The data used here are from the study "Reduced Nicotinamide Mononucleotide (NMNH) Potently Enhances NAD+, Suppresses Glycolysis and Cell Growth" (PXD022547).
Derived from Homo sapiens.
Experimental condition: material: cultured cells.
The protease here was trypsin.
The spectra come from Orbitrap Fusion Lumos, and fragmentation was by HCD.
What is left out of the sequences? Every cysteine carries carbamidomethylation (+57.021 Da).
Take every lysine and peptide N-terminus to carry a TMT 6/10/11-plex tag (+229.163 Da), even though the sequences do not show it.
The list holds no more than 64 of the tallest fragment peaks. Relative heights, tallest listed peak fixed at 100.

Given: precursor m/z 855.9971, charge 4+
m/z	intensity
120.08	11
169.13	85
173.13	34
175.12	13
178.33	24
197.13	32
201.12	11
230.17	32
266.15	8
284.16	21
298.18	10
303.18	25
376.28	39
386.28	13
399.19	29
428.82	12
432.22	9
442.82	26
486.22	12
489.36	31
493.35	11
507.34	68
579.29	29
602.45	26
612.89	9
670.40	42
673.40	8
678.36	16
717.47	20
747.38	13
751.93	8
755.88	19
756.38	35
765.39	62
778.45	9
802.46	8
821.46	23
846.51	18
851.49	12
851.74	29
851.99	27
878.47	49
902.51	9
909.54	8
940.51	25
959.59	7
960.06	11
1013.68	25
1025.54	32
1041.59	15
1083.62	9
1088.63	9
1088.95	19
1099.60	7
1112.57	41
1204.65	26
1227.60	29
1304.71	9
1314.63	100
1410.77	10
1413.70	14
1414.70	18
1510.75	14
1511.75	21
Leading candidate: LKAIEPNDYTGKVSEEIEDIIK [very high]
Molecular formula: C143[13C]16H262N30[15N]4O47; Precursor error: +0.5 ppm; Protein: Gamma-glutamylcyclotransferase (GGCT, O75223); Protein's organism: Homo sapiens
Ions assigned: intact tag 230.17, y1 376.28, b3++ 386.28, b4++ 442.82, y2 489.36, b5++ 507.34, y3 602.45, b7++ 612.89, b8++ 670.40, b12+++ 673.40, y4 717.47, b9++ 751.93, b15+++ 778.45, b10++ 802.46, b16+++ 821.46, y5 846.51, parent-H2O++++ 851.49, parent-NH3++++ 851.74, parent-NH3++++ isotope 851.99, y12++ 909.54, b19+++ 940.51, y6 959.59, y13++ 960.06, b5 1013.68, y14++ 1041.59, y17++ 1204.65, y9 1304.71